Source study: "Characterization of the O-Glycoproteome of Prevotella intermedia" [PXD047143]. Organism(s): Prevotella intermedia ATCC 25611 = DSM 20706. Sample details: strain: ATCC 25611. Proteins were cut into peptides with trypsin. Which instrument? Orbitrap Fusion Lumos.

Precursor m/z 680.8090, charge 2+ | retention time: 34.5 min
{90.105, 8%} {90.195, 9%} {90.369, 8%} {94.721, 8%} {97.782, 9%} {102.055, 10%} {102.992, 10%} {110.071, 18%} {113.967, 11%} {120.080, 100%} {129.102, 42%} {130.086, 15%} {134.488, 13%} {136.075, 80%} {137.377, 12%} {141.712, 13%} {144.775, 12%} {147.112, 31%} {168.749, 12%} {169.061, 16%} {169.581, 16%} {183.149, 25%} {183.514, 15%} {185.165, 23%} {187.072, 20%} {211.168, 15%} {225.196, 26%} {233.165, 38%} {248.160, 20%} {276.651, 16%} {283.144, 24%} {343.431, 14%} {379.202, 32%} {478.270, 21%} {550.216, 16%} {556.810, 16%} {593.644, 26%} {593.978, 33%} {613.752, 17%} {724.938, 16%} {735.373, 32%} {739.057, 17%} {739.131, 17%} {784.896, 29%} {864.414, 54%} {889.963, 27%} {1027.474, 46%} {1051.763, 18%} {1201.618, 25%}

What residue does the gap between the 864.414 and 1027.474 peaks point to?
A gap of 163.060 fits tyrosine (Y), residue mass 163.063.

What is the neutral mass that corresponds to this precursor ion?
Evaluating 2 × (m/z − 1.00728) gives 1359.603 Da.

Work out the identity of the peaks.
* 102.055 = a1
* 120.080 = Imm-F
* 129.102 = y1-H2O
* 130.086 = y1-NH3
* 136.075 = Imm-Y
* 147.112 = y1
* 169.061 = b2-H2O
* 187.072 = b2
* 248.160 = y2
* 379.202 = y3
* 478.270 = y4
* 550.216 = internal YEQE
* 735.373 = y6
* 864.414 = y7
* 1027.474 = y8

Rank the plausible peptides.
1. EGFYEQEVMTK (0.99)

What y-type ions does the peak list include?
y1, y2, y3, y4, y6, y7 and y8.

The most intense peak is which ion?
The ion Imm-F accounts for m/z 120.080: the immonium ion of phenylalanine.

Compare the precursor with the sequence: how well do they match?
Since the calculated m/z is 680.8081, the error works out to +1.3 ppm.